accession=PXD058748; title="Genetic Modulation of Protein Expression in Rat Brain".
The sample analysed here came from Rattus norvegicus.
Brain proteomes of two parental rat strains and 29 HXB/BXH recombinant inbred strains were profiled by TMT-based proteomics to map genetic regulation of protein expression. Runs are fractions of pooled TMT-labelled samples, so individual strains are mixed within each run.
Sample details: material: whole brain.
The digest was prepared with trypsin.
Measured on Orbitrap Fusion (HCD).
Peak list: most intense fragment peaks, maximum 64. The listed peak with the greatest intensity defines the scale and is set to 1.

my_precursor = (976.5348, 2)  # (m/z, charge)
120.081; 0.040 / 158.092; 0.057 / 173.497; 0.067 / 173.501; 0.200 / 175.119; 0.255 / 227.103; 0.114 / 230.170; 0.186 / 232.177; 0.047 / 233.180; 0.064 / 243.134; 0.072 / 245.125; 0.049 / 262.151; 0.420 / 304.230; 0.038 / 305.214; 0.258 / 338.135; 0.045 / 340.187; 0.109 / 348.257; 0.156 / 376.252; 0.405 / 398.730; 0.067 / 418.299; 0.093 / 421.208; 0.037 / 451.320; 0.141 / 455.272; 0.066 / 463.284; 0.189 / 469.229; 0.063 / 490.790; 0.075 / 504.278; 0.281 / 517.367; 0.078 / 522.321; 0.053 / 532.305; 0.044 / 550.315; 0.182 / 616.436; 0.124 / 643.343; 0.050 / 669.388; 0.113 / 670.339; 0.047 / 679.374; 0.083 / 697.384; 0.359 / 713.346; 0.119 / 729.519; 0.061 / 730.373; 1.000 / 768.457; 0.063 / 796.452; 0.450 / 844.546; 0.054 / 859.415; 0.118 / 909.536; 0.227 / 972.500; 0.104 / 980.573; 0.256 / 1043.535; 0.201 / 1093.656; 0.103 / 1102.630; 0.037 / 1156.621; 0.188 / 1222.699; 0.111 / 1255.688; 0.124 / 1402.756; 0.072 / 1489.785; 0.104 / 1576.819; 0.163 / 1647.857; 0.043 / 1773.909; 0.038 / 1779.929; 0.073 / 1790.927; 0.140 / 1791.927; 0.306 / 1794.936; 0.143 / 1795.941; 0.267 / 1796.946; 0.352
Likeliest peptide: [+304.2071]-ASSFVLALEPELESR [almost certain]
PTMs: a TMTpro tag on the N-terminus; Matched intensity: 70%; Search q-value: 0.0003; Protein: Dolichyl-diphosphooligosaccharide--protein glycosyltransferase subunit 1 (Rpn1, P07153); Location: 64-78; Precursor neutral mass: 1951.055 Da; Stretches of unproven order: P10-E11, L12-E13
Fragment assignments: 175.119 -> y1+, 262.151 -> y2+, 504.278 -> y4+, 730.373 -> y6+, 859.415 -> y7+, 972.500 -> y8+, 1043.535 -> y9+, 1156.621 -> y10+, 1255.688 -> y11+, 1402.756 -> y12+, 1489.785 -> y13+, 1576.819 -> y14+, 376.252 -> b1+, 463.284 -> b2+, 550.315 -> b3+, 697.384 -> b4+, 796.452 -> b5+, 909.536 -> b6+, 980.573 -> b7+, 1093.656 -> b8+, 1222.699 -> b9+, 158.092 -> y1-NH3+, 245.125 -> y2-NH3+, 713.346 -> y6-NH3+, 421.208 -> y7-H2O++, 532.305 -> b3-H2O+, 679.374 -> b4-H2O+, 348.257 -> a1+, 522.321 -> a3+, 669.388 -> a4+, 768.457 -> a5+, 227.103 -> int EP, 243.134 -> int LE, 340.187 -> int LEP, 469.229 -> int LEPE, 120.081 -> imm F, 305.214 -> whole tag